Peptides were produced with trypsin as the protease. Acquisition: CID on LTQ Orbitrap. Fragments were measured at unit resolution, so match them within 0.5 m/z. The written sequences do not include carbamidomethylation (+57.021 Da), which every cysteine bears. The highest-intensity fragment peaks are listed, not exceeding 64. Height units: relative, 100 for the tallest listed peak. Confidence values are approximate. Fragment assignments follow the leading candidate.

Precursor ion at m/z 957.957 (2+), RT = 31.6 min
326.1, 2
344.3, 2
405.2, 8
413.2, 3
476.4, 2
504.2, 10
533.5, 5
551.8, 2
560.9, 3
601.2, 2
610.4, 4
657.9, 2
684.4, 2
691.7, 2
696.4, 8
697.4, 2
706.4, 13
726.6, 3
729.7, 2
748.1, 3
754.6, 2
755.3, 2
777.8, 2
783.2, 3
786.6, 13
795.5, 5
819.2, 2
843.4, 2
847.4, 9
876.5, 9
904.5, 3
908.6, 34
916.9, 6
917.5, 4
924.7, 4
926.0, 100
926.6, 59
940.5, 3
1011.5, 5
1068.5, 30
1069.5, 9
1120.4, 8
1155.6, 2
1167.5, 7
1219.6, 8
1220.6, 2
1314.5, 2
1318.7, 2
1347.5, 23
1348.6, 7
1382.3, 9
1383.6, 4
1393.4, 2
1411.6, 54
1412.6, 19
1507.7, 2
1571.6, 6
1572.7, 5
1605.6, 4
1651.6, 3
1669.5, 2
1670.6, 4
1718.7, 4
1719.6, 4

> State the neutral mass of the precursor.
Using (m/z − 1.00728) × 2, the mass is 1913.899 Da.

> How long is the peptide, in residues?
Its length is 17 residues.

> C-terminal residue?
K, lysine.

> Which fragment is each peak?
y6 696.4; y7 795.5; y9 1011.5; y10 1068.5; y11 1167.5; y13 1411.6; y13(2+) 706.4; y14 1571.6; y14(2+) 786.6; y15 1718.7; y16(2+) 908.6; b4 504.2; b5 601.2; b6 748.1; b7 847.4; b8 904.5; b10 1120.4; b11 1219.6; b3-18 326.1; b15-18 1651.6; y6 iso1 697.4; y10 iso1 1069.5; b11 iso1 1220.6; y13 iso1 1412.6; y14 iso1 1572.7; y15 iso1 1719.6

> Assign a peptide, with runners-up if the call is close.
VPFCPM(+15.99)VGSEVYSAEVK
Confidence in the match: 99%

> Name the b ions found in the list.
b4, b5, b6, b7, b8, b10 and b11.

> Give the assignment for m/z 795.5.
For m/z 795.5, the assignment is y7: the last 7 residues (VYSAEVK), charge 1+.

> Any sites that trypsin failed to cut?
None were missed.

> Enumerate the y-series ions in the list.
y6, y7, y9, y10, y11, y13, y14, y15 and y16.